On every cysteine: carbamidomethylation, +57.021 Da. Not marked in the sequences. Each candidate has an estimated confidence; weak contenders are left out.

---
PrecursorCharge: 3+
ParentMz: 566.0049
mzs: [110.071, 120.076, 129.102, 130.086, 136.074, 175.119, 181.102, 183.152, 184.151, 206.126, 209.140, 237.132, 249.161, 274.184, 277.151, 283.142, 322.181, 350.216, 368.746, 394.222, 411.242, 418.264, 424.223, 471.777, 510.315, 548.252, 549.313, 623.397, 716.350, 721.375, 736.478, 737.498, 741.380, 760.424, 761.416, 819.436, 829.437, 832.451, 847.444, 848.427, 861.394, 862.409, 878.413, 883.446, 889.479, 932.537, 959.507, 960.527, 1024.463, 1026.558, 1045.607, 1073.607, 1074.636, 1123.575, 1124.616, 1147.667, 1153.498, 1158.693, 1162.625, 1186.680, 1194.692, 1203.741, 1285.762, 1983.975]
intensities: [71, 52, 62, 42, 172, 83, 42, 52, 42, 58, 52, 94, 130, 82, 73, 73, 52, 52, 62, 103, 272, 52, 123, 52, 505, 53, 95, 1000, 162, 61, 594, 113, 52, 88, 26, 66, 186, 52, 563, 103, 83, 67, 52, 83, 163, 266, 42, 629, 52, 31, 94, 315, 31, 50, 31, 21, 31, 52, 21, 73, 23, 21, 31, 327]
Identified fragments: 175.119 (y1 +R), 274.184 (y2 +V), 411.242 (y3 +H), 206.126 (y3++), 510.315 (y4 +V), 623.397 (y5 +L), 736.478 (y6 +I), 368.746 (y6++), 322.181 (b3 +[-17.0265]-QPL), 549.313 (b5 +AR), 847.444 (b8 +PNS), 424.223 (b8++), 960.527 (b9 +L), 1073.607 (b10 +I), 1186.680 (b11 +L), 1285.762 (b12 +V), 394.222 (y3-NH3), 829.437 (b8-H2O), 1045.607 (a10), 1158.693 (a11), 209.140 (VH-CO internal), 237.132 (VH internal), 350.216 (LVH internal), 110.071 (H immonium)
Likeliest peptide: [-17.0265]-QPLARPNSLILVHVR
Probability correct: 99%
Modifications: cyclisation to pyroglutamate on the N-terminus
Elemental formula: C77H130N24O19
Monoisotopic mass: 1694.9944 Da
Measured neutral mass: 1694.993 Da
Stretches of unproven order: Q1-L3, A4-R5, P6-S8

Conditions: Sample: Sus scrofa domesticus. The sample: material: spermatozoa. Proteins were subjected to digestion with trypsin. Analysis was carried out on TripleTOF 5600.